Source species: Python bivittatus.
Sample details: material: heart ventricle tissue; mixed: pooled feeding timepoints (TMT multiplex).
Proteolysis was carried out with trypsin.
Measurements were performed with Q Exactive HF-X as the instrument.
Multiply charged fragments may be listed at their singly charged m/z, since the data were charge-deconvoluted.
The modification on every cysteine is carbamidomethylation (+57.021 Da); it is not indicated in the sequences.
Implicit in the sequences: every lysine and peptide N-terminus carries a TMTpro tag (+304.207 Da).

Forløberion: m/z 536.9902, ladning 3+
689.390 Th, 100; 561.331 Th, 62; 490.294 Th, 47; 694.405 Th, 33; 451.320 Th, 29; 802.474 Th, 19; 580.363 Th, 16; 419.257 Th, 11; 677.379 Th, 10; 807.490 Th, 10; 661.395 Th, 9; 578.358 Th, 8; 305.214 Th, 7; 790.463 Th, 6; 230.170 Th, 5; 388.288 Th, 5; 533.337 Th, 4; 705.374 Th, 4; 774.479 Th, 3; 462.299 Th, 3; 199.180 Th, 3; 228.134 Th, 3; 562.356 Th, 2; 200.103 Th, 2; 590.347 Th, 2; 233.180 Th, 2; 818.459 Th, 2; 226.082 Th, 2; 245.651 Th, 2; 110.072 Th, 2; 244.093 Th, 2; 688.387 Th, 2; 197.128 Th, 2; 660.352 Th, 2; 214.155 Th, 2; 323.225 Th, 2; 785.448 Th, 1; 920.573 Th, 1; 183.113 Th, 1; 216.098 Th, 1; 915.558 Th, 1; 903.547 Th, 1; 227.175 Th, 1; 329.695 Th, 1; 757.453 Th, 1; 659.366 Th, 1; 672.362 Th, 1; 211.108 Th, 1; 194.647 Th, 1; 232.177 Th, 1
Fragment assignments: {"451.320": "y1+", "580.363": "y2+", "694.405": "y3+", "807.490": "y4+", "920.573": "y5+", "419.257": "b1+", "490.294": "b2+", "561.331": "b3+", "689.390": "b4+", "802.474": "b5+", "915.558": "b6+", "562.356": "y2-H2O+", "677.379": "y3-NH3+", "790.463": "y4-NH3+", "903.547": "y5-NH3+", "672.362": "b4-NH3+", "785.448": "b5-NH3+", "462.299": "a2+", "533.337": "a3+", "661.395": "a4+", "774.479": "a5+", "199.180": "int. IL-CO", "200.103": "int. AQ", "216.098": "int. NE-CO", "226.082": "int. NE-H2O", "227.175": "int. IL", "228.134": "int. LN", "244.093": "int. NE", "305.214": "whole tag"}
Top candidate: NAAQILNEK
Chance of being right: 99%
Runners-up: -
Modifications: only the fixed ones | Bonds covered: 8 of 8 | Source protein: Nebulette isoform X1 (NEBL, A0A9F2NVJ8) | Species: Python bivittatus | Observed mass: 1607.949 Da | Order not fixed by the main ion series: none